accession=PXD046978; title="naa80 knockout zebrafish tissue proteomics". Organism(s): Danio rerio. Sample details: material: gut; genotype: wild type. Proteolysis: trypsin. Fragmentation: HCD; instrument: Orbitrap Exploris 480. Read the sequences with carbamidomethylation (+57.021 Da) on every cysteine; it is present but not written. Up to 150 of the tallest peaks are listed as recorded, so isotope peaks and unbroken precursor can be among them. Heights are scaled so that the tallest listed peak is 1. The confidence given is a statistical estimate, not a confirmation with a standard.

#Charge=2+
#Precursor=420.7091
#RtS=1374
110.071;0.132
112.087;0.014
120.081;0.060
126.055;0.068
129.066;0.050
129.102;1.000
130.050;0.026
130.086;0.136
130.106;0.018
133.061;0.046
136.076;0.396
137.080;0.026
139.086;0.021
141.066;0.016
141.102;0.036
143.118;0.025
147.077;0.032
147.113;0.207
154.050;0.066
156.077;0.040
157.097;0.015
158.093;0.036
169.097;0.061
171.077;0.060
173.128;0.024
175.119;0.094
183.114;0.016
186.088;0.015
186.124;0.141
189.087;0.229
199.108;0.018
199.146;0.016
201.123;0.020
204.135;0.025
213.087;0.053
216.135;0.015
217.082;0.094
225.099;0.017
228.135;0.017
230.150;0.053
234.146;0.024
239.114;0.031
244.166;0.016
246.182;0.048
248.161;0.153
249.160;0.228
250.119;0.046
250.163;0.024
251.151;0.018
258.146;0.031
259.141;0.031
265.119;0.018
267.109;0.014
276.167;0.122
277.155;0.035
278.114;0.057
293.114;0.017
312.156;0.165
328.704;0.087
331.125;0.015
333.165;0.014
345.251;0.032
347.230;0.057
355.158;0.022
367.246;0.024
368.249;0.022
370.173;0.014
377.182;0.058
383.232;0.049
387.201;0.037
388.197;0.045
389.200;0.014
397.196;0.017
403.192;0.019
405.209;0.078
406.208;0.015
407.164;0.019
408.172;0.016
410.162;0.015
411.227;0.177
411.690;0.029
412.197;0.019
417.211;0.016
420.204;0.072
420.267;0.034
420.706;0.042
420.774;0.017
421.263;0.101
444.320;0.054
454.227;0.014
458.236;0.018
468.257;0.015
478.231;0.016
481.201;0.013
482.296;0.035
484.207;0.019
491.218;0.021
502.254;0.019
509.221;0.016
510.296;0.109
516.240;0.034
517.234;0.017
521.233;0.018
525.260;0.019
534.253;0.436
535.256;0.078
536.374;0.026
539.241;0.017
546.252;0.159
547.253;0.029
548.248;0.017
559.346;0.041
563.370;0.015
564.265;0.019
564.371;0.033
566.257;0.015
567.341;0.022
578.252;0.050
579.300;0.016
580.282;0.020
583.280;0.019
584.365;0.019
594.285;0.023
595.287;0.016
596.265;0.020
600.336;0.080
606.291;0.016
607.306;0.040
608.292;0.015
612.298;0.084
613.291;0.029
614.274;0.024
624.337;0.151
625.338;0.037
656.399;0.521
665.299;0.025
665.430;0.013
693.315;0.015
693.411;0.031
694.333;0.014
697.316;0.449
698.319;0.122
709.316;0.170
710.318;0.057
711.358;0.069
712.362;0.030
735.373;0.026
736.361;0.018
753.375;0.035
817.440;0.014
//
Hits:
1) SENYVTK (prob. 99%)
Formula: C36H57N9O14; Error: +1.4 ppm; Share of listed intensity explained: 31%; Bonds covered: 6 of 6; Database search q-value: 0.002
Fragment assignments:
y1-H2O 129.10
y1-NH3 130.09
y1-H2O isotope 130.11
Imm-Y 136.08
Imm-Y isotope 137.08
y1 147.11
a2 189.09
b2 217.08
y2-H2O 230.15
y2 248.16
b3 331.13
y3 347.23
internal-NYV 377.18
internal-NYVT 478.23
y4 510.30
y5-NH3 607.31
y5 624.34
y5 isotope 625.34
y6-H2O 735.37
y6 753.38